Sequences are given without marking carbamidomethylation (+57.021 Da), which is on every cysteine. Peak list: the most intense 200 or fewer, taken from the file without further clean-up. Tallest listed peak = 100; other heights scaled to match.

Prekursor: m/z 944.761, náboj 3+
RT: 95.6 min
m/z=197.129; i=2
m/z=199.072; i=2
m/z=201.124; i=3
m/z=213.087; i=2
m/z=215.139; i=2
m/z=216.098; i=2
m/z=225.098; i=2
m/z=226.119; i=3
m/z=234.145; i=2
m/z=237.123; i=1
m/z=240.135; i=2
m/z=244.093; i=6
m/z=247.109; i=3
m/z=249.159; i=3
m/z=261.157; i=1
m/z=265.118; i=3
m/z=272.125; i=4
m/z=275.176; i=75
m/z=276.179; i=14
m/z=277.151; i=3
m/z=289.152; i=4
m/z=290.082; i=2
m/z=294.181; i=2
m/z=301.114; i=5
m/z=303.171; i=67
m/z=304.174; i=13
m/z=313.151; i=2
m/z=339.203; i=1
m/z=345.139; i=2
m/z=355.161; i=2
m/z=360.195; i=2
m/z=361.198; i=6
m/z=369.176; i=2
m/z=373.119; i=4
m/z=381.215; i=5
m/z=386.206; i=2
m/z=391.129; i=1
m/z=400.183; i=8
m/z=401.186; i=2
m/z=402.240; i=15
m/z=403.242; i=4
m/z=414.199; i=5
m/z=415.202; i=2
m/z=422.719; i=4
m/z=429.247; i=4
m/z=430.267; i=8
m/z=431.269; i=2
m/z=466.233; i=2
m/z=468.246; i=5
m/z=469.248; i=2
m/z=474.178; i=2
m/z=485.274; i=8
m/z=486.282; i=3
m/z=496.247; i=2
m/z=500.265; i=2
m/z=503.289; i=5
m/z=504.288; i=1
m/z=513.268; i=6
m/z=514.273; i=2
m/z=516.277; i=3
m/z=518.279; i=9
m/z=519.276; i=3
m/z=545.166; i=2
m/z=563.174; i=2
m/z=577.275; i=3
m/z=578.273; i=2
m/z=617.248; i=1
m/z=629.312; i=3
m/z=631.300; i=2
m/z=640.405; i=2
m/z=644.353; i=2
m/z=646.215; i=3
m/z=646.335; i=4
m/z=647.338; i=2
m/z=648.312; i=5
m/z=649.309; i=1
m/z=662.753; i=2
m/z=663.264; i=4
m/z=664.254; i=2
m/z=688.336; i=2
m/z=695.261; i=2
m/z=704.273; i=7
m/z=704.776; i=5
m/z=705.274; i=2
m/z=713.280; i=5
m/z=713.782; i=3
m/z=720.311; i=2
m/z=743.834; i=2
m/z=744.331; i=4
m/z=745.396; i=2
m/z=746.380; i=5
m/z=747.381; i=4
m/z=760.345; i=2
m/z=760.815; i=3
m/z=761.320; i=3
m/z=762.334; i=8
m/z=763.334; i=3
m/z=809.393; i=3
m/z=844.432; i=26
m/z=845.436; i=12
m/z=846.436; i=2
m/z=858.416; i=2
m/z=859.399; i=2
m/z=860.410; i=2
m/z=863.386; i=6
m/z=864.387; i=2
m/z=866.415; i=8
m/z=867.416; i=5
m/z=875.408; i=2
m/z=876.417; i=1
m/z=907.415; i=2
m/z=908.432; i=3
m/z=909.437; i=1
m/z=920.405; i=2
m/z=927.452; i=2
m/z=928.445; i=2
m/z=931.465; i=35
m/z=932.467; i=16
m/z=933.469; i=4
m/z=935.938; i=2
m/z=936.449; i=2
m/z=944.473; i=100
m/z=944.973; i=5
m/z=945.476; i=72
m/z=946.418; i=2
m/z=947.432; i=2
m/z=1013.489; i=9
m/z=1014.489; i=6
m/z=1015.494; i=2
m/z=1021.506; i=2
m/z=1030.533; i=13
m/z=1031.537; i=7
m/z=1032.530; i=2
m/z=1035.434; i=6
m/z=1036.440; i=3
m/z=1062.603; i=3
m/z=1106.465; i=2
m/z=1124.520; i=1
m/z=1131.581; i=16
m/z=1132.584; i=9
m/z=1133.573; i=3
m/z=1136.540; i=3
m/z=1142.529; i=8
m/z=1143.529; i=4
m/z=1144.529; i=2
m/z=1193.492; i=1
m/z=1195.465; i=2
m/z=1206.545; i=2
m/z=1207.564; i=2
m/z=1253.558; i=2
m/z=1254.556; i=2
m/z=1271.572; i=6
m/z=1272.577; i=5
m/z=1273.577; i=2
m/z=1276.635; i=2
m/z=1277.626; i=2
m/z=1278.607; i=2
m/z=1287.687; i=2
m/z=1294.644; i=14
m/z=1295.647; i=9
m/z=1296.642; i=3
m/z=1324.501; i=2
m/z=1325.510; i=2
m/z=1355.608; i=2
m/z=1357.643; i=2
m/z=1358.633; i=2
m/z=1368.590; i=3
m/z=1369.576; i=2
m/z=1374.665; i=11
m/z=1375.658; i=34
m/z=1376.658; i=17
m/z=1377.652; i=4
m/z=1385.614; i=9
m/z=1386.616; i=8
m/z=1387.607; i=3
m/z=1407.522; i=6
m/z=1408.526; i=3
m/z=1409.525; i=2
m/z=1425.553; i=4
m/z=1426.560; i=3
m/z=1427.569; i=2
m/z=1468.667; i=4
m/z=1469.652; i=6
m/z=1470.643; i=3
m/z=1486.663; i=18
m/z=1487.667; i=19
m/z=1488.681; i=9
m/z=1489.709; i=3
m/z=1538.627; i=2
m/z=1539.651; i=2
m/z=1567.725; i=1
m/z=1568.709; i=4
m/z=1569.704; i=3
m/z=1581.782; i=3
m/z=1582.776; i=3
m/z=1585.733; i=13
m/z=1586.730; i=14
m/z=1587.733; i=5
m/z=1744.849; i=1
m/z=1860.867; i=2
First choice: [Acetyl]-KM[Oxidation]ETDVTGDCETLYTVSPVASEWR - tentative, 55%; K[Acetyl]M[Oxidation]ETDVTGDCETLYTVSPVASEWR - doubtful, 10%; other - doubtful, 35%
These differ only in where the modification sits.
Explained peaks, assuming the first:
| m/z | ion |
|---|---|
| 361.198 | y2 |
| 373.119 | internal CET-H2O |
| 391.129 | internal CET |
| 422.719 | y7++ |
| 466.233 | y8++ |
| 577.275 | y4 |
| 578.273 | y4 iso1 |
| 648.312 | y5 |
| 649.309 | y5 iso1 |
| 662.753 | b11++ |
| 663.264 | b5 |
| 704.273 | b12-H2O++ |
| 704.776 | b12-H2O++ iso1 |
| 705.274 | b12-H2O++ iso2 |
| 713.280 | b12++ |
| 713.782 | b12++ iso1 |
| 744.331 | b6-H2O |
| 746.380 | y13-NH3++ |
| 760.815 | b13-H2O++ |
| 761.320 | b13-H2O++ iso1 |
| 762.334 | b6 |
| 763.334 | b6 iso1 |
| 844.432 | y7 |
| 845.436 | y7 iso1 |
| 846.436 | y7 iso2 |
| 863.386 | b7 |
| 864.387 | b7 iso1 |
| 920.405 | b8 |
| 931.465 | y8 |
| 932.467 | y8 iso1 |
| 933.469 | y8 iso2 |
| 1030.533 | y9 |
| 1031.537 | y9 iso1 |
| 1035.434 | b9 |
| 1036.440 | b9 iso1 |
| 1131.581 | y10 |
| 1132.584 | y10 iso1 |
| 1195.465 | b10 |
| 1276.635 | y11-H2O |
| 1277.626 | y11-NH3 |
| 1294.644 | y11 |
| 1295.647 | y11 iso1 |
| 1296.642 | y11 iso2 |
| 1324.501 | b11 |
| 1325.510 | b11 iso1 |
| 1425.553 | b12 |
| 1426.560 | b12 iso1 |
| 1427.569 | b12 iso2 |
| 1538.627 | b13 |

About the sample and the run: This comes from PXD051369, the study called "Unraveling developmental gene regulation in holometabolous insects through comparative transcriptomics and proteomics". The sample was taken from Bombyx mori. Conditions of this sample: material: whole animal; time: egg, freshly laid (white); stage: egg. The proteins were cleaved with trypsin. Which instrument and fragmentation? Orbitrap Exploris 480 and HCD.